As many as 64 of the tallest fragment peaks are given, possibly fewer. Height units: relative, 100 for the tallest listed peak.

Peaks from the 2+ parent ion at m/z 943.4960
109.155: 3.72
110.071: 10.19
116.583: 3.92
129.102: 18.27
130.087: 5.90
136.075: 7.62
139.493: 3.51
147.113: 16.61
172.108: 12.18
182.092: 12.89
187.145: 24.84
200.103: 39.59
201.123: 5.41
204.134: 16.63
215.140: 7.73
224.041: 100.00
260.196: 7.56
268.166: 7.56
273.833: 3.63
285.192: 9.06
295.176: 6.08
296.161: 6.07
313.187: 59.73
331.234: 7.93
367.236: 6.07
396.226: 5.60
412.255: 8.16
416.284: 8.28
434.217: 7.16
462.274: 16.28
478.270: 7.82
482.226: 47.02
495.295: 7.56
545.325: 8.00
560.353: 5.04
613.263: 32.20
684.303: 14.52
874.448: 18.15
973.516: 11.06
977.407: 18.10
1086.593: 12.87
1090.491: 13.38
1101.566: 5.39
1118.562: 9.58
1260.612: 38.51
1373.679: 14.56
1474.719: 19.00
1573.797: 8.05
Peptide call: QAIVTLGLINDDENSVGK (almost certain)
Intensity explained: 50% | Bonds covered: 9 of 17 | Protein's organism: Bacillus subtilis | Stretches of unproven order: Q1-A2, G7-L8, N10-V16
Fragment ions:
129.102  y1-H2O
130.087  y1-NH3
147.113  y1
172.108  a2
182.092  b2-H2O
187.145  internal TL-CO
200.103  b2
201.123  internal VT
204.134  y2
215.140  internal TL
285.192  a3
295.176  b3-H2O
296.161  b3-NH3
313.187  b3
412.255  b4
495.295  b5-H2O
977.407  y9
1090.491  y10
1260.612  y12
1373.679  y13
1474.719  y14
1573.797  y15

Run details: Source species: Bacillus subtilis subsp. subtilis str. 168. Sample conditions: strain: 168. Protease for the digest: trypsin. Note that the instrument was Q Exactive.